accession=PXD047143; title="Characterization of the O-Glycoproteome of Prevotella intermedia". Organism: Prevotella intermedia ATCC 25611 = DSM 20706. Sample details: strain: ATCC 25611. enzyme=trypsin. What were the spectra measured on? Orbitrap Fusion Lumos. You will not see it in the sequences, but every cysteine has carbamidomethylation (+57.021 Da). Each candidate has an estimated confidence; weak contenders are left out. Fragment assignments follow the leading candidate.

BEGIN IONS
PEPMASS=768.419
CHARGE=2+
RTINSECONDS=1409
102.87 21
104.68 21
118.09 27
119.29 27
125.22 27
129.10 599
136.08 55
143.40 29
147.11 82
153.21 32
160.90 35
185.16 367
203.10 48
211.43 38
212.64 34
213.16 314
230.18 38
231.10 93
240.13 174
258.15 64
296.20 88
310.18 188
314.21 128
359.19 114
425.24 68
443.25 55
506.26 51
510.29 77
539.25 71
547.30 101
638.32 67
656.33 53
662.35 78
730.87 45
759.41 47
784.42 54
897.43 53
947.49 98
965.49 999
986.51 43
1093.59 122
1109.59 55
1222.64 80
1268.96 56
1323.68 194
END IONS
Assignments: y_1-H2O at 129.10, Imm-Y at 136.08, y_1 at 147.11, a_2 at 185.16, int(TE-CO) at 203.10, b_2 at 213.16, int(TE) at 231.10, int(EK-H2O) at 240.13, int(EK) at 258.15, b_3-H2O at 296.20, y_2 at 310.18, b_3 at 314.21, int(TEK) at 359.19, b_4-H2O at 425.24, b_4 at 443.25, y_4 at 510.29, y_10(2+) at 547.30, y_12(2+) at 662.35, parent-H2O(2+) at 759.41, y_9-H2O at 947.49, y_9 at 965.49, y_10 at 1093.59, b_11-H2O at 1109.59, y_11 at 1222.64, y_12 at 1323.68
Candidate: VITEKPAGTETVYK - very strong
Molecular formula: C69H114N16O23
Explained intensity: 84%
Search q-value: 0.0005